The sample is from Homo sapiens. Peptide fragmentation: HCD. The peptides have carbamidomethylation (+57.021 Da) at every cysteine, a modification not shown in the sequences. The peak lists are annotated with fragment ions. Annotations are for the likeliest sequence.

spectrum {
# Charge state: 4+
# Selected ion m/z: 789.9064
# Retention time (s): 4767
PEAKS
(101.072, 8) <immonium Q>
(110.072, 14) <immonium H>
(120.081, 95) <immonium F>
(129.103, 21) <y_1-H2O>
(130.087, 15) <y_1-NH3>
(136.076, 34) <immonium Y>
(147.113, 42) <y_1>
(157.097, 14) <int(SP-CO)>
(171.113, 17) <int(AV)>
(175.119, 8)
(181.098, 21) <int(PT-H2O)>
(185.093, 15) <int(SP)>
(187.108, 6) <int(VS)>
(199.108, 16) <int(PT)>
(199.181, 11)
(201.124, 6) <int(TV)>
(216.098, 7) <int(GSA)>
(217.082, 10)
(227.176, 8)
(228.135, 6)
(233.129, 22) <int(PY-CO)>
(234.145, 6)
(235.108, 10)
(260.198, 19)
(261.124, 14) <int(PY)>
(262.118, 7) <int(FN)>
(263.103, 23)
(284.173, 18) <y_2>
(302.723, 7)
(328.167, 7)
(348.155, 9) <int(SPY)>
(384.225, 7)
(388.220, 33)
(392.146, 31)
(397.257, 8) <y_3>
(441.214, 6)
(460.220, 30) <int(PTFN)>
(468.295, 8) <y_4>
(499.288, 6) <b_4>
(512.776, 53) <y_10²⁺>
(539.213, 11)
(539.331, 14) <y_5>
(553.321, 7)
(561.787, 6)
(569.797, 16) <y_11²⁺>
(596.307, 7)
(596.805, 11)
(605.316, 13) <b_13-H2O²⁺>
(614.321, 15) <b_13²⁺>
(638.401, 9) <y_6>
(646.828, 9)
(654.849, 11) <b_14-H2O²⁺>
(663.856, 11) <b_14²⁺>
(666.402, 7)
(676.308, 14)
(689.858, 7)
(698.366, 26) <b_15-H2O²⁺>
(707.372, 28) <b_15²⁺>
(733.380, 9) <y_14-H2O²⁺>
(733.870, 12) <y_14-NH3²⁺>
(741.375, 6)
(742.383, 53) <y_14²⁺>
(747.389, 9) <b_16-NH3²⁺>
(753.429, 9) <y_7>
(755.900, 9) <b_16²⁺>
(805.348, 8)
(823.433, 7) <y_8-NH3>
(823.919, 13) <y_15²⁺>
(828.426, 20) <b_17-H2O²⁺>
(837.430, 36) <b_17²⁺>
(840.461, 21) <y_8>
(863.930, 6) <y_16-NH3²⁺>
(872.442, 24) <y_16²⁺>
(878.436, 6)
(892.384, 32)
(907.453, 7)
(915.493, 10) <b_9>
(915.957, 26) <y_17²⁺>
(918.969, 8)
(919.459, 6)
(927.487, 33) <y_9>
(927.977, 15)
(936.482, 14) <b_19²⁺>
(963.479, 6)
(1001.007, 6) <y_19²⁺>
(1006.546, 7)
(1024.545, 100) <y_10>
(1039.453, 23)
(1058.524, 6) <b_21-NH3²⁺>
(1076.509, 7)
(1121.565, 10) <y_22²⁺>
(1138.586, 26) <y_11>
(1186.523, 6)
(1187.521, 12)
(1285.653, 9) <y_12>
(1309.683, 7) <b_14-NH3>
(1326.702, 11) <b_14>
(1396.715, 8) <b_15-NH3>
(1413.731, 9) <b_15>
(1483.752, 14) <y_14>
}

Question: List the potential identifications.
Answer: [Acetyl]-QTVKSSKGGPGSAVSPYPTFNPSSDVAALHK (prob. 0.99)

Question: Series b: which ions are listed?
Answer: b4, b9, b13, b14, b15, b16, b17 and b19.

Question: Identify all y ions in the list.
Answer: y1, y2, y3, y4, y5, y6, y7, y8, y9, y10, y11, y12, y14, y15, y16, y17, y19 and y22.